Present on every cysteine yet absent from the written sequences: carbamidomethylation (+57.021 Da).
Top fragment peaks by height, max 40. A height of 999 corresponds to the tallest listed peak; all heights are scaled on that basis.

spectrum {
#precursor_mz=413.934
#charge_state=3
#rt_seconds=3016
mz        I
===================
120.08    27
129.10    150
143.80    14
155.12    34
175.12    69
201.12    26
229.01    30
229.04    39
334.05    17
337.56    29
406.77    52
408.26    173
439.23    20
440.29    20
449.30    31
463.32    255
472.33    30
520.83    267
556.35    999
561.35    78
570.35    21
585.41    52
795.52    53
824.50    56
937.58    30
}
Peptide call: KADLARLAIIR
Confidence in the match: near certain
Theoretical neutral mass: 1238.7823 Da
Matched intensity: 76%
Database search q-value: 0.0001
Order not fixed by the main ion series: A5-R6, A8-I10
Peak identities: y1+ = 175.12, y7++ = 406.77, parent-NH3+++ = 408.26, y8++ = 463.32, y4+ = 472.33, y9++ = 520.83, y10++ = 556.35, y5+ = 585.41, y7-NH3+ = 795.52

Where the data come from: Sampled organism(s): Homo sapiens. Conditions of this sample: material: frontal cortex; clinical group: Alzheimer's disease. Protease: Lys-N. The instrument in this experiment was Orbitrap Eclipse; ions were fragmented by HCD.